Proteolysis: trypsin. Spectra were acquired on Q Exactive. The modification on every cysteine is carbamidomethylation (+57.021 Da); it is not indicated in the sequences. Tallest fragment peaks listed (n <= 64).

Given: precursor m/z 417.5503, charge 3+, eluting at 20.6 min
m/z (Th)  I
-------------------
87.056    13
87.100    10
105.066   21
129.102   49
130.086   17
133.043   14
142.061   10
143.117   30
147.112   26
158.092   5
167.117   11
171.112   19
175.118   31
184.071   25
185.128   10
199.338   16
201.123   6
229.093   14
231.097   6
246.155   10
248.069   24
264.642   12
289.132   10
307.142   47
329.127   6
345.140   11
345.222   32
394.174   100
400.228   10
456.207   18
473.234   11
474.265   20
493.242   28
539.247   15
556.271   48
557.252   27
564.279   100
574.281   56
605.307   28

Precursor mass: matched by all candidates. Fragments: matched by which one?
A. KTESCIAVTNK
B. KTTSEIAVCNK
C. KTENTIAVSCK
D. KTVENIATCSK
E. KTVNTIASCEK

The peptide is KTENTIAVSCK (C). b and y ion matches: 1 for A, 1 for B, 7 for C, 2 for D and 1 for E.

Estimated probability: 99%
Assigned peaks:
- 394.174: y3
- 564.279: y5
- 574.281: b5
- 129.102: y1-H2O
- 556.271: b5-H2O
- 307.142: y2
- 143.117: int(AV-CO)
- 493.242: y4
- 557.252: b5-NH3
- 147.112: y1
- 248.069: int(SC)
- 171.112: int(AV)
- 456.207: b4-NH3
- 130.086: y1-NH3
- 133.043: imm. C(cam)
- 87.056: imm. N
- 345.140: int(TEN)
- 473.234: b4
- 289.132: y2-H2O
- 185.128: int(IA)
- 231.097: int(TE)